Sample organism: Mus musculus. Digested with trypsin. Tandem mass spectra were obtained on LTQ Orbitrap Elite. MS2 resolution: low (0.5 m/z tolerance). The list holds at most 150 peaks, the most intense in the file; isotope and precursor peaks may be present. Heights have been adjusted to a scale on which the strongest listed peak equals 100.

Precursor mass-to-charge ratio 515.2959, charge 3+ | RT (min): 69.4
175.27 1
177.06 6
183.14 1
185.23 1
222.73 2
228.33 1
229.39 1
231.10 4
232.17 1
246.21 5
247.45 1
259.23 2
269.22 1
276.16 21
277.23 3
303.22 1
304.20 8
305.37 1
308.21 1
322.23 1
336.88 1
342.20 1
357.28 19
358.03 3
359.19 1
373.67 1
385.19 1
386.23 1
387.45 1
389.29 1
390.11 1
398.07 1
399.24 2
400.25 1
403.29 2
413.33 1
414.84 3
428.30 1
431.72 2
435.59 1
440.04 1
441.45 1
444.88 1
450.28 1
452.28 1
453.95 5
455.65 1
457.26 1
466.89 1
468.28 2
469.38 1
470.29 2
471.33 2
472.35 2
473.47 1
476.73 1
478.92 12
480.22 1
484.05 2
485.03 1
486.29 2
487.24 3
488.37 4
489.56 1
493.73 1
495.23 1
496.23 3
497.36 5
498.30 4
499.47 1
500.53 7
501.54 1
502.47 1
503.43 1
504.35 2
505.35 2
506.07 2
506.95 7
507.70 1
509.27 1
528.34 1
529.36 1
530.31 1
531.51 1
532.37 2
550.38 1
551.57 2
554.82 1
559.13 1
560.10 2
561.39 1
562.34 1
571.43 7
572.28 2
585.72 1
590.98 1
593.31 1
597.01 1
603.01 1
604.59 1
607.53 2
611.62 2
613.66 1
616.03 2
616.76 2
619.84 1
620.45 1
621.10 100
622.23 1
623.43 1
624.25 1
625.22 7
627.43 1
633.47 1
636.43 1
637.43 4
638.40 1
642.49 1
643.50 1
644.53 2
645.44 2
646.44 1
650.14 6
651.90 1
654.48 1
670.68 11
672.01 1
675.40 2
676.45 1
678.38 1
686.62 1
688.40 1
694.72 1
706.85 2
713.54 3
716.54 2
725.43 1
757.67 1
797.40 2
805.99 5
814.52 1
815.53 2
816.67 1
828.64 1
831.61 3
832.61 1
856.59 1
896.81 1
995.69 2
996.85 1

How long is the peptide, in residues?
Number of residues: 15.

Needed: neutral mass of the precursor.
Result 1542.866 Da; calc: (m/z − 1.00728) × 3.

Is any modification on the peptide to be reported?
Yes, it bears oxidation on M2.

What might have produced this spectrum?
{"RM(+15.99)KPGNAGAIKTGVK": "95%"}

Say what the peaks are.
y_13 2+ (621.10), a_2 (276.16), b_2 (304.20), b_10 2+ (506.95), b_13 2+ (650.14), y_2 (246.21), y_6 (645.44), y_6 isotope (646.44)

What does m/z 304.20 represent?
Assignment for m/z 304.20: b_2, i.e. the first 2 residues (RM), charge 1+.

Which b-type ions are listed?
b2, b10 and b13.